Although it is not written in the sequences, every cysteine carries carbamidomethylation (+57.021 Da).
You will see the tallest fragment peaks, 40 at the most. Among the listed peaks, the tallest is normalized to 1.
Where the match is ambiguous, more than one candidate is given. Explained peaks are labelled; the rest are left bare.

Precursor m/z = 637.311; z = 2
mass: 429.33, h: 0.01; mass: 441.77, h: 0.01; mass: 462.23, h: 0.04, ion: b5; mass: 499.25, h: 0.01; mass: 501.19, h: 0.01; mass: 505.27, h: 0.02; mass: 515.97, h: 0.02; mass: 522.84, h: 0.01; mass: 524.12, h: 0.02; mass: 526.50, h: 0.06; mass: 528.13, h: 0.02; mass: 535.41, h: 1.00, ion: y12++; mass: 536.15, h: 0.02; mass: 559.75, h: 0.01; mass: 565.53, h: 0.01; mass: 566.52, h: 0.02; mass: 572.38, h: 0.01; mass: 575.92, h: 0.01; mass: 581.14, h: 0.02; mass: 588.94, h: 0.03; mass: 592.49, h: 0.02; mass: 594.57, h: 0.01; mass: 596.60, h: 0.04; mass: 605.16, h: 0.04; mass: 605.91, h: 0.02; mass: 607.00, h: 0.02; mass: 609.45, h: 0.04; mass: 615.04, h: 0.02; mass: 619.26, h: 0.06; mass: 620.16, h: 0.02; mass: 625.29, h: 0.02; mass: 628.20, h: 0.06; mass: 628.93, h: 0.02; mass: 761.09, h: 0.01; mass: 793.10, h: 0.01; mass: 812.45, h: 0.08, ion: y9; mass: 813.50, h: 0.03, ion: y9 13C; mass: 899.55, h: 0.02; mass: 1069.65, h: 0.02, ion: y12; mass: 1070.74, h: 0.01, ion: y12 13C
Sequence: GFP[Oxidation]GSP[Oxidation]GNVGPAGK
Certainty: 40%
Neutral mass: 1272.607 Da

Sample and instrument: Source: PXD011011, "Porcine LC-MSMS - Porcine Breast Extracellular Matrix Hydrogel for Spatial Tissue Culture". Source organism: Sus scrofa domesticus. Sample conditions: material: decellularized breast fatty tissue extracellular matrix. The digesting enzyme was trypsin. Instrument of acquisition: LTQ Orbitrap Elite. Fragment masses are of low resolution, good to about 0.5 m/z.